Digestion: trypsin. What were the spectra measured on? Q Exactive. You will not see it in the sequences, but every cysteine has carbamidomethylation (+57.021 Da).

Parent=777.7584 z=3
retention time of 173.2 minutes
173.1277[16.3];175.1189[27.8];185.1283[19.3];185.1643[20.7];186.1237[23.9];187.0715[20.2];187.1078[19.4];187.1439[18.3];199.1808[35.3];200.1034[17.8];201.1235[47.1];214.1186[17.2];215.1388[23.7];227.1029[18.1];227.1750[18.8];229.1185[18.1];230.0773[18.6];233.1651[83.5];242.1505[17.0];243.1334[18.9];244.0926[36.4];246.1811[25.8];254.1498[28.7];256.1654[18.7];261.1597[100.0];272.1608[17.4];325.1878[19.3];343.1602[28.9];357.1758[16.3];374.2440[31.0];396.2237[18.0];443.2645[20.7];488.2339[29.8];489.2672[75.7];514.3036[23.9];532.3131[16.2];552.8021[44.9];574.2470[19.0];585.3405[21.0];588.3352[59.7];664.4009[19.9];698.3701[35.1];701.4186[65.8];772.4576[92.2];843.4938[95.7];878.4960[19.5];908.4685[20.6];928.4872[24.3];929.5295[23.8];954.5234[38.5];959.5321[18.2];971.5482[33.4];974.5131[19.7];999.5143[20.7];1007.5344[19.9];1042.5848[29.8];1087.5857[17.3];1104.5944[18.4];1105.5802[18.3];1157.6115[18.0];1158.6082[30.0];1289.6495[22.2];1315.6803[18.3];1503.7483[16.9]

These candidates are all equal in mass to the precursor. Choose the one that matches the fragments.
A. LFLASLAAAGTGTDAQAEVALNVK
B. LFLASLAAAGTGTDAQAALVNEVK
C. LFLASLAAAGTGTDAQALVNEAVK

Choice B (LFLASLAAAGTGTDAQAALVNEVK).

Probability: 99%
Assigned peaks:
y2+: 246.1811
y4+: 489.2672
y5+: 588.3352
y6+: 701.4186
y7+: 772.4576
y8+: 843.4938
y9+: 971.5482
y10+: 1042.5848
y11+: 1157.6115
y13+: 1315.6803
b2+: 261.1597
b3+: 374.2440
b5+: 532.3131
y9-NH3+: 954.5234
b5-H2O+: 514.3036
a2+: 233.1651
int SL-CO: 173.1277
int LA: 185.1283
int VN-CO: 186.1237
int DA: 187.0715
int AQ: 200.1034
int SL: 201.1235
int VN: 214.1186
int EV: 229.1185
int NE: 244.0926
int LAS-H2O: 254.1498
int LAA: 256.1654
int LAS: 272.1608
int VNE: 343.1602